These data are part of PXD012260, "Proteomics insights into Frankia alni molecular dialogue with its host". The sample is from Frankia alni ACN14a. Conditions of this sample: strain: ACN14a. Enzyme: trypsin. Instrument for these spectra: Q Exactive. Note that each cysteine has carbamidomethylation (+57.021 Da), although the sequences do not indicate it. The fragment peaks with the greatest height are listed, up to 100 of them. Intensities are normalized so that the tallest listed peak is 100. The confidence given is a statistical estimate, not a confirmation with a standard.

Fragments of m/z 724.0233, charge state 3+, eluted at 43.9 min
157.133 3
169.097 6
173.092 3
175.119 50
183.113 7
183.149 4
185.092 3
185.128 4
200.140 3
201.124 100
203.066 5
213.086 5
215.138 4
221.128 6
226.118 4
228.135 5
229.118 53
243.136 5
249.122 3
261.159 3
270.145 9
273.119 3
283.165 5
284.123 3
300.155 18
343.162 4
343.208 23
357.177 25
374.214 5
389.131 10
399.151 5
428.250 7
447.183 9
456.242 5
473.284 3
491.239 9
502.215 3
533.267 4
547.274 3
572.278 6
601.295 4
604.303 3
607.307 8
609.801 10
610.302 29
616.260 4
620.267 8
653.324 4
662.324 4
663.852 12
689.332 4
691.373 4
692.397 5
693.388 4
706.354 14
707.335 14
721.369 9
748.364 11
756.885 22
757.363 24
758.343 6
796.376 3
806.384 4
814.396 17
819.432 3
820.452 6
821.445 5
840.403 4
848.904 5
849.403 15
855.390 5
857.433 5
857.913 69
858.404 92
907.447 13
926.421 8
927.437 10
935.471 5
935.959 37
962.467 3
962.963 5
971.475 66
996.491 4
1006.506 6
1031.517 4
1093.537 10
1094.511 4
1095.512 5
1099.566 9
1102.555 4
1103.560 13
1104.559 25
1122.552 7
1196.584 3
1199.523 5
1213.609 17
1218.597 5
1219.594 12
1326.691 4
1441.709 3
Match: DLAGVSDADINKITHENAMR (confident)
Modified residues: none
Formula: C89H148N28O33S
Cleavages seen: 13 of 19
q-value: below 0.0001
Taxon: Frankia alni
Neutral mass: 2169.048 Da
Residues whose order the peaks leave open: D1-L2, I13-E16, N17-M19
What each peak is:
175.119  y1
491.239  y4
971.475  y8
1099.566  y9
1213.609  y10
607.307  y10++
1326.691  y11
663.852  y11++
1441.709  y12
721.369  y12++
756.885  y13++
814.396  y14++
857.913  y15++
907.447  y16++
935.959  y17++
229.118  b2
300.155  b3
357.177  b4
456.242  b5
1196.584  y10-NH3
748.364  y13-NH3++
848.904  y15-H2O++
849.403  y15-NH3++
927.437  y17-NH3++
962.467  y18-H2O++
962.963  y18-NH3++
201.124  a2
428.250  a5
157.133  int LA-CO
185.128  int LA
200.140  int IN-CO
203.066  int SD
215.138  int IT
228.135  int IN
343.162  int DIN
389.131  int SDAD